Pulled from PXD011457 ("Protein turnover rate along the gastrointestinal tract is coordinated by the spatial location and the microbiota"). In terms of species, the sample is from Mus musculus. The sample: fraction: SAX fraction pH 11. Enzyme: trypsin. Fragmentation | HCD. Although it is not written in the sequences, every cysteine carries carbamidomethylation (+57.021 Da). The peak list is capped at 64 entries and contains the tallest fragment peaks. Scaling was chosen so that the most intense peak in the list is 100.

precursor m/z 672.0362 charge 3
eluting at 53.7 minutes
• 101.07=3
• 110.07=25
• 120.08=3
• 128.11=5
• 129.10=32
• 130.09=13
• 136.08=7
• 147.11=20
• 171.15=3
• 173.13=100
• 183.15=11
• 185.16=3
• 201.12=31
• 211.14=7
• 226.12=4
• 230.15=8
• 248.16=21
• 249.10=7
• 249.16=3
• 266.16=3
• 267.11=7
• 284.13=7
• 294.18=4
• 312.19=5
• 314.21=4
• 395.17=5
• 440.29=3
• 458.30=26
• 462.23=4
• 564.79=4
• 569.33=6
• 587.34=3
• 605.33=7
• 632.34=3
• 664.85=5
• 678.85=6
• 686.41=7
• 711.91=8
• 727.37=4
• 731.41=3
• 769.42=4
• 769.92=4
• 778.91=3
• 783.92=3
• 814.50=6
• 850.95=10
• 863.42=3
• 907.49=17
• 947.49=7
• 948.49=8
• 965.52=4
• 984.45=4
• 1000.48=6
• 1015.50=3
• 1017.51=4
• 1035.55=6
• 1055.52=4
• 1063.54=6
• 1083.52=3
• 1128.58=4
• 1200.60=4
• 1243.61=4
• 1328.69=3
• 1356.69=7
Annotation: immonium H at 110.07 | y1-H2O at 129.10 | y1-NH3 at 130.09 | immonium Y at 136.08 | y1 at 147.11 | a2 at 173.13 | internal PI-CO at 183.15 | b2 at 201.12 | internal PI at 211.14 | y2-H2O at 230.15 | y2 at 248.16 | internal HK at 266.16 | internal PIT-H2O at 294.18 | internal PIT at 312.19 | b3 at 314.21 | y4-H2O at 440.29 | y4 at 458.30 | y10 2+ at 569.33 | y5 at 587.34 | y15 3+ at 605.33 | b11 2+ at 664.85 | y6 at 686.41 | y12 2+ at 711.91 | y13 2+ at 769.42 | y13 2+ iso1 at 769.92 | b13 2+ at 778.91 | y7 at 814.50 | y14 2+ at 850.95 | y15 2+ at 907.49 | a9 at 1035.55 | b9 at 1063.54 | b10 at 1200.60 | b11 at 1328.69
Hits:
* SILYDERSVHKVEPITK (0.99)
Modified residues: none
Molecular formula: C90H148N24O28
Precursor mass error: -1.3 ppm
Intensity explained: 75%
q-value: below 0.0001
Observed mass: 2013.087 Da